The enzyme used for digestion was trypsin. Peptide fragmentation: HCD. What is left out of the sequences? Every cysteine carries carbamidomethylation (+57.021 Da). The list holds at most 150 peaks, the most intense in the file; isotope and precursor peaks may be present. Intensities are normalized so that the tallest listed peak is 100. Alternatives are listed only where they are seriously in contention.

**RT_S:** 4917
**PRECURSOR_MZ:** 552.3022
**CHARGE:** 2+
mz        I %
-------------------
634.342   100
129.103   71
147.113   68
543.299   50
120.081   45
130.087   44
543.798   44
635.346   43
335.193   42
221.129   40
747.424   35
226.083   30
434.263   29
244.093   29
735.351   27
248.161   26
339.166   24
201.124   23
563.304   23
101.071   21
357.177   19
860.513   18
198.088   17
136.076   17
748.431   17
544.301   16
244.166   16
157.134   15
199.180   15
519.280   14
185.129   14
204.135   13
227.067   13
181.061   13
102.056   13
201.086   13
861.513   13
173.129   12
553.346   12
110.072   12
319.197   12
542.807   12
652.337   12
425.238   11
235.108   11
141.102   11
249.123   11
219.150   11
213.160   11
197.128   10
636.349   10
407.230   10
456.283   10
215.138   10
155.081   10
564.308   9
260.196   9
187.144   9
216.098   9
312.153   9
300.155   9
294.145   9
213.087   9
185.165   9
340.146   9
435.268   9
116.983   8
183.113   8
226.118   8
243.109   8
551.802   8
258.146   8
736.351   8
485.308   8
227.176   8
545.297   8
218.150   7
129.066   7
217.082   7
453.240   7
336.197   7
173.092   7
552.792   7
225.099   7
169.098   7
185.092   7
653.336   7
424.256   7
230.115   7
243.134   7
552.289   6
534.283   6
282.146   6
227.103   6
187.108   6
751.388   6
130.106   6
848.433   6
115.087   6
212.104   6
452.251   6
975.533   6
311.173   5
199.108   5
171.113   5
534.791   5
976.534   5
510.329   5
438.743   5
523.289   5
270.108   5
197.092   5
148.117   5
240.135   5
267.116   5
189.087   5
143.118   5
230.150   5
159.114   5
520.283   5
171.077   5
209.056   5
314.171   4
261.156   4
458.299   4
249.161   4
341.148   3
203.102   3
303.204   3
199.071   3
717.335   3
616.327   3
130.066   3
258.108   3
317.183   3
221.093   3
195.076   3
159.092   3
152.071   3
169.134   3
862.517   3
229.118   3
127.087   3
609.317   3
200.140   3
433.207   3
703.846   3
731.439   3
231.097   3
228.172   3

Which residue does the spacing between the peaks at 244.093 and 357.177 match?
Between the peaks lies a gap of 113.084, matching leucine or isoleucine (L/I), for which the residue mass is 113.084.

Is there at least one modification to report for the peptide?
Yes, specifically deamidation on N2.

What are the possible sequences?
QN(deam)LIAEVSTK
Assignment confidence: 0.95
Lower-ranked matches: none

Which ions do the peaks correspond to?
| m/z | ion |
|---|---|
| 634.342 | y6 |
| 129.103 | y1-18 |
| 147.113 | y1 |
| 543.299 | precursor-18^2 |
| 130.087 | y1-17 |
| 543.798 | precursor-18^2+i |
| 635.346 | y6+i |
| 335.193 | y3 |
| 747.424 | y7 |
| 226.083 | b2-18 |
| 434.263 | y4 |
| 244.093 | b2 |
| 248.161 | y2 |
| 339.166 | b3-18 |
| 201.124 | N(deam)L-28 internal |
| 563.304 | y5 |
| 101.071 | a1 |
| 357.177 | b3 |
| 860.513 | y8 |
| 748.431 | y7+i |
| 544.301 | precursor-18^2+2i |
| 157.134 | IA-28 internal |
| 199.180 | LI-28 internal |
| 185.129 | IA internal |
| 227.067 | b2-17 |
| 102.056 | E immonium |
| 201.086 | AE internal |
| 861.513 | y8+i |
| 652.337 | b6-18 |
| 636.349 | y6+2i |
| 564.308 | y5+i |
| 216.098 | a2 |
| 300.155 | AEV internal |
| 435.268 | y4+i |
| 227.176 | LI internal |
| 545.297 | y5-18 |
| 453.240 | b4-17 |
| 336.197 | y3+i |
| 173.092 | AE-28 internal |
| 169.098 | VS-18 internal |
| 653.336 | b6-18+i |
| 282.146 | AEV-18 internal |
| 187.108 | VS internal |
| 130.106 | y1-18+i |
| 452.251 | b4-18 |
| 975.533 | y9 |
| 976.534 | y9+i |
| 523.289 | b5-18 |
| 148.117 | y1+i |
| 189.087 | ST internal |
| 230.150 | y2-18 |
| 159.114 | VS-28 internal |
| 171.077 | ST-18 internal |
| 314.171 | IAE internal |
| 249.161 | y2+i |
| 616.327 | y6-18 |
| 317.183 | y3-18 |
| 862.517 | y8+2i |
| 229.118 | N(deam)L internal |

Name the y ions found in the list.
y1, y2, y3, y4, y5, y6, y7, y8 and y9.